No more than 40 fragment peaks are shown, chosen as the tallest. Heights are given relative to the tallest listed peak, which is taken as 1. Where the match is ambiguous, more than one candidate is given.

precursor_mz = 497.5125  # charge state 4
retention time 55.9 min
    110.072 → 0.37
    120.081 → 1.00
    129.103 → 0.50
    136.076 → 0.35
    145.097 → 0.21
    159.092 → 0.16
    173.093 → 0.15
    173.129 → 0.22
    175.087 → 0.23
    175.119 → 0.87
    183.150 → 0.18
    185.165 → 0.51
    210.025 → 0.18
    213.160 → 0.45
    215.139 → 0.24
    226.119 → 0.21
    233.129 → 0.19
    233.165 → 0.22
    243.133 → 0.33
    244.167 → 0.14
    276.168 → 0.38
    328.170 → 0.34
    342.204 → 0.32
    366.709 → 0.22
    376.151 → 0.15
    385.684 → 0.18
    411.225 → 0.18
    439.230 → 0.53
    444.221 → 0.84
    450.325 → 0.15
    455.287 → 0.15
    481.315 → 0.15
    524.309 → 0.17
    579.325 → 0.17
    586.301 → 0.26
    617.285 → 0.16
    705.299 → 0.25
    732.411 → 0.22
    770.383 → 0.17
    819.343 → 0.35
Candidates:
#1 VLELVSITANKNTC[+57.0215]PGDR (fairly high, 90%)
Modifications: carbamidomethylation on C14 | Theoretical neutral mass: 1986.0204 Da | Share of listed intensity explained: 32% | Bond coverage: 8 of 17 | Species: Homo sapiens | Residues whose order the peaks leave open: V1-L2, V5-I7, T8-K11, T13-C14, P15-D17
Assigned peaks:
    110.072 → 0.37 <?>
    120.081 → 1.00 <?>
    129.103 → 0.50 <?>
    136.076 → 0.35 <?>
    145.097 → 0.21 <?>
    159.092 → 0.16 <?>
    173.093 → 0.15 <?>
    173.129 → 0.22 <?>
    175.087 → 0.23 <?>
    175.119 → 0.87 <y_1>
    183.150 → 0.18 <?>
    185.165 → 0.51 <a_2>
    210.025 → 0.18 <?>
    213.160 → 0.45 <b_2>
    215.139 → 0.24 <?>
    226.119 → 0.21 <?>
    233.129 → 0.19 <?>
    233.165 → 0.22 <?>
    243.133 → 0.33 <?>
    244.167 → 0.14 <?>
    276.168 → 0.38 <?>
    328.170 → 0.34 <?>
    342.204 → 0.32 <b_3>
    366.709 → 0.22 <?>
    376.151 → 0.15 <?>
    385.684 → 0.18 <?>
    411.225 → 0.18 <?>
    439.230 → 0.53 <?>
    444.221 → 0.84 <y_4>
    450.325 → 0.15 <?>
    455.287 → 0.15 <b_4>
    481.315 → 0.15 <?>
    524.309 → 0.17 <?>
    579.325 → 0.17 <?>
    586.301 → 0.26 <?>
    617.285 → 0.16 <y_11 2+>
    705.299 → 0.25 <y_6>
    732.411 → 0.22 <?>
    770.383 → 0.17 <?>
    819.343 → 0.35 <y_7>

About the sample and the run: Organism: Homo sapiens. The sample: material: colon tissue; method: LC-MS/MS, Q Exactive HF. The protease used was trypsin. Fragmentation type: HCD.